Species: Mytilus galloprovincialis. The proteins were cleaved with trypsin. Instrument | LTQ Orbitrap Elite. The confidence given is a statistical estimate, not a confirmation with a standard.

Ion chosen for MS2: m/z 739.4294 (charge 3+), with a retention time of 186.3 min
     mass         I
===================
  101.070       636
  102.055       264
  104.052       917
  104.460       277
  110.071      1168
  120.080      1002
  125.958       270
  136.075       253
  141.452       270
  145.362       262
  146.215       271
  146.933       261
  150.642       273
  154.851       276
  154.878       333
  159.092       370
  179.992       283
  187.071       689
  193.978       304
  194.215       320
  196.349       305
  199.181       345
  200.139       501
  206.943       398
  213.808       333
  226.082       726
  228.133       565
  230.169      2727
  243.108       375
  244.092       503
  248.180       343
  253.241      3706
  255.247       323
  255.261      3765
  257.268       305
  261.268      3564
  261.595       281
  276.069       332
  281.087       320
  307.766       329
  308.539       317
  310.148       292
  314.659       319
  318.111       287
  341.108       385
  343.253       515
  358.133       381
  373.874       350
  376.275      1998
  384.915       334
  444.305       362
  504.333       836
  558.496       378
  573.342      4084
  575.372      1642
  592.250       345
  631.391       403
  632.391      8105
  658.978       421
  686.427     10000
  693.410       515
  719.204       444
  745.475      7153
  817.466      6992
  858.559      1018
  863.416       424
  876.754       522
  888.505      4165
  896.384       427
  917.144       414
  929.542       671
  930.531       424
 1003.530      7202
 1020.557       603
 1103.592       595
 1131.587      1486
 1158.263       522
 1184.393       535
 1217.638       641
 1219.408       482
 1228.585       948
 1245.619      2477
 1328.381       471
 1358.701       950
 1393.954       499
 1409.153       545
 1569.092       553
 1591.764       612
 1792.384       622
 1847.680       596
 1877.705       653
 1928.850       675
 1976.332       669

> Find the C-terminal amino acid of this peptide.
Lysine [K].

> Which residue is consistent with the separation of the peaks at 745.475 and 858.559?
Measured gap 113.084 versus residue mass 113.084: a match to leucine or isoleucine (L/I).

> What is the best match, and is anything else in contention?
[+229.1629]-ITEIMADQNLILGAQK[+229.1629] (99%)

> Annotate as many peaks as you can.
376.275 is y1, 504.333 is y2, 575.372 is y3, 632.391 is y4, 745.475 is y5, 858.559 is y6, 343.253 is b1, 444.305 is b2, 573.342 is b3, 686.427 is b4, 817.466 is b5, 888.505 is b6, 1003.530 is b7, 1131.587 is b8, 1103.592 is a8, 187.071 is int. AD, 200.139 is int. NL-CO, 228.133 is int. NL, 243.108 is int. QN, 244.092 is int. DQ, 318.111 is int. MAD, 358.133 is int. DQN, 101.070 is imm. Q, 102.055 is imm. E, 104.052 is imm. M, 230.169 is cleaved tag

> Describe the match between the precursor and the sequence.
The computed m/z is 739.4290; the error is therefore +0.5 ppm.

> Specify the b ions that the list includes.
b1, b2, b3, b4, b5, b6, b7 and b8.

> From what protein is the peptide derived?
Spermatogenesis-associated protein 4 (MGAL_10B010833, A0A8B6BNQ4), residues 147 to 162.

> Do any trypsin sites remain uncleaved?
No.